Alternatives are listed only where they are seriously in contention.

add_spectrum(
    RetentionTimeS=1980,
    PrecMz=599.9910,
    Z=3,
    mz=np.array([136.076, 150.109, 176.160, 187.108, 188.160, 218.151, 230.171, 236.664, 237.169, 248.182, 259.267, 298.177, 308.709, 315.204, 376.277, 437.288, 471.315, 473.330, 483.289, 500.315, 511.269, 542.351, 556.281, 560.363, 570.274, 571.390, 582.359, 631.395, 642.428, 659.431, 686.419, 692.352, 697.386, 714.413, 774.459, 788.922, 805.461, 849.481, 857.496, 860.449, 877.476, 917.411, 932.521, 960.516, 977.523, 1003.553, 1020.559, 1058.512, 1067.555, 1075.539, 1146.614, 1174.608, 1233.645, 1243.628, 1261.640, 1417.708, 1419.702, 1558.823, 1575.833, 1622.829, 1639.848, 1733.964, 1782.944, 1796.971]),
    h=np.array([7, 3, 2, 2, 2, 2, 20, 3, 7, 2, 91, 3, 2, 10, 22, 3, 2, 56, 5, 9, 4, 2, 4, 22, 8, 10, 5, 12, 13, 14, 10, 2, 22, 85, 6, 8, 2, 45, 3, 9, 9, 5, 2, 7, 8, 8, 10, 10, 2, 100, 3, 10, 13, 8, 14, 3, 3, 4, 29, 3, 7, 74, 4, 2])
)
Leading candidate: [TMT6plex]-NRVDYM[Oxidation]DVSPK[TMT6plex]
Assignment confidence: 0.99
PTMs: a TMT 6/10/11-plex tag on the N-terminus, oxidation on M6 and a TMT 6/10/11-plex tag on K11; Theoretical neutral mass: 1796.9497 Da; Precursor mass error: +0.8 ppm; Explained intensity: 59%; Cleavages seen: 8 of 10; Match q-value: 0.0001; Protein's organism: Bacillus subtilis; Measured neutral mass: 1796.951 Da; Stretches of unproven order: N1-R2, V3-D4
What each peak is: 376.277 [y1]; 473.330 [y2]; 237.169 [y2²⁺]; 560.363 [y3]; 659.431 [y4]; 774.459 [y5]; 500.315 [b2]; 714.413 [b4]; 877.476 [b5]; 570.274 [b7²⁺]; 542.351 [y3-H2O]; 857.496 [y6-CH4SO]; 1020.559 [y7-CH4SO]; 483.289 [b2-NH3]; 582.359 [b3-NH3]; 697.386 [b4-NH3]; 860.449 [b5-NH3]; 960.516 [b6-CH4SO]; 1075.539 [b7-CH4SO]; 1174.608 [b8-CH4SO]; 1261.640 [b9-CH4SO]; 571.390 [a3]; 686.419 [a4]; 849.481 [a5]; 136.076 [imm Y]; 230.171 [whole tag]

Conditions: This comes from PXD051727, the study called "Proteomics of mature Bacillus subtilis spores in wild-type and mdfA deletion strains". Organism of origin: Bacillus subtilis PY79. Experimental condition: strain: PY79; material: mature spores; extract: high pH reversed-phase peptide fraction; fraction: 4. Protease for the digest: trypsin. The spectra were recorded on Orbitrap Fusion.